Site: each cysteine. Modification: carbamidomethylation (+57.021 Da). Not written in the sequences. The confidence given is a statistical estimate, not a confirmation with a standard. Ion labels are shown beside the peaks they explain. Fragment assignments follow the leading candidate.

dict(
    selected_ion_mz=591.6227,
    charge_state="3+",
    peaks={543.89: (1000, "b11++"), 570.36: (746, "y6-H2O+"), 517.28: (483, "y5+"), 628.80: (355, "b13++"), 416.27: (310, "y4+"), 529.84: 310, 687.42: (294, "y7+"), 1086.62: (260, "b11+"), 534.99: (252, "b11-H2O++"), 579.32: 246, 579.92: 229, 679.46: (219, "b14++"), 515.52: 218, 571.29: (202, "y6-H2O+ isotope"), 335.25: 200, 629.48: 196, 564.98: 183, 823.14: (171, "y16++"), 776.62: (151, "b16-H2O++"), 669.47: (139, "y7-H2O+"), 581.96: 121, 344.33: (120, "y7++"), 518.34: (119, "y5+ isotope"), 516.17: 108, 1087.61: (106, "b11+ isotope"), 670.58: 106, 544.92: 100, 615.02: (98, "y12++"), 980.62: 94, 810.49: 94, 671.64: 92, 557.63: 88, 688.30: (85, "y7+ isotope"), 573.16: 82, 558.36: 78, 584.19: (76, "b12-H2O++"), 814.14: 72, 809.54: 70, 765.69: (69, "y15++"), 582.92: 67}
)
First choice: GADGMLHFSGLVATPDGK
P(correct): 90%
Molecular formula: C77H121N21O25S
Calculated monoisotopic mass: 1771.8563 Da
Share of listed intensity explained: 66%
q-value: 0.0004
Source protein: Porphobilinogen deaminase, chloroplastic (CHLRE_16g663900v5, A8JFB1)
Species: Chlamydomonas reinhardtii
Stretches of unproven order: G1-A2, G4-L6, H7-L11, V12-A13, P15-K18

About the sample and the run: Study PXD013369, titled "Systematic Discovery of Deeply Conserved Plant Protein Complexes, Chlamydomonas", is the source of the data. Species: Chlamydomonas reinhardtii. Sample details: run type: fraction series; strain: UTEX 2337 (cell wall-less); material: whole cells; extract: nuclear extract (CelLytic PN kit); method: size exclusion fractionation (BioSep-SEC-s4000), Orbitrap Fusion; fraction: 34. Protease for the digest: trypsin. Fragment masses are of low resolution, good to about 0.5 m/z.